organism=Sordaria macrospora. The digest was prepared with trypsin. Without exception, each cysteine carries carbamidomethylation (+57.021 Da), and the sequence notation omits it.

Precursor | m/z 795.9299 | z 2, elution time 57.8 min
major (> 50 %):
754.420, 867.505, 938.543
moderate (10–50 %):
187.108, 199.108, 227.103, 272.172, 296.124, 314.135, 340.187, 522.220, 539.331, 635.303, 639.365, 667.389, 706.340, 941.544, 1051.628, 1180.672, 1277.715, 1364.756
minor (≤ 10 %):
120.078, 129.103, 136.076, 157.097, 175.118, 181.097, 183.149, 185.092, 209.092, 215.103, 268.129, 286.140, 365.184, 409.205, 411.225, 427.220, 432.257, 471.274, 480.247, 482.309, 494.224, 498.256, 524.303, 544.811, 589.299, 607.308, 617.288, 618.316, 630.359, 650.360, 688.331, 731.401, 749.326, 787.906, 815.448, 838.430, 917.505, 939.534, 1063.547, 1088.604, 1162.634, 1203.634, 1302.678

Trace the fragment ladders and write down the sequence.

With a charge of 2+, the precursor at m/z 795.9299 amounts to 1589.845 Da as a neutral molecule.

Reading from the C-terminal end, the y series starts at water plus a proton (19.018):
y1 175.118: +156.100 = R
y2 272.172: +97.054 = P
y4 482.309: +210.137 = tentatively L/I + P, order unknown
y5 539.331: +57.022 = G
y6 667.389: +128.058 = Q
y7 754.420: +87.031 = S
y8 867.505: +113.085 = L/I
y9 938.543: +71.038 = A
y10 1051.628: +113.085 = L/I
y11 1180.672: +129.044 = E
y12 1277.715: +97.043 = P
y13 1364.756: +87.041 = S
Step from the last y ion to MH+: 226.10 = tentatively E + P, order unknown

In the b series, reading runs from the N-terminus and begins at a proton (1.007):
b2 227.103: +226.096 = tentatively E + P, order unknown
b3 314.135: +87.032 = S

These singly charged ions give only part of the sequence: <gap 226.096>SPELALSQG<gap 210.137>PR. I and L are not distinguished.

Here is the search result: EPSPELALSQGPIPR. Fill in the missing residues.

The gap of 226.096 is EP, calculated 226.095.
The gap of 210.137 is PI, calculated 210.137.
The peptide's calculated mass is 1589.841 Da.

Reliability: 99%
Peaks accounted for: 157.097: internal PS-CO; 175.118: y1; 185.092: internal PS; 199.108: a2; 209.092: b2-H2O; 227.103: b2; 272.172: y2; 286.140: a3; 296.124: b3-H2O; 314.135: b3; 340.187: internal PEL; 411.225: internal PELA; 427.220: internal SPEL; 482.309: y4; 522.220: b5-H2O; 539.331: y5; 630.359: y12-H2O++; 635.303: b6-H2O; 639.365: y12++; 650.360: y6-NH3; 667.389: y6; 706.340: b7-H2O; 731.401: y14++; 754.420: y7; 867.505: y8; 938.543: y9; 1051.628: y10; 1180.672: y11; 1277.715: y12; 1364.756: y13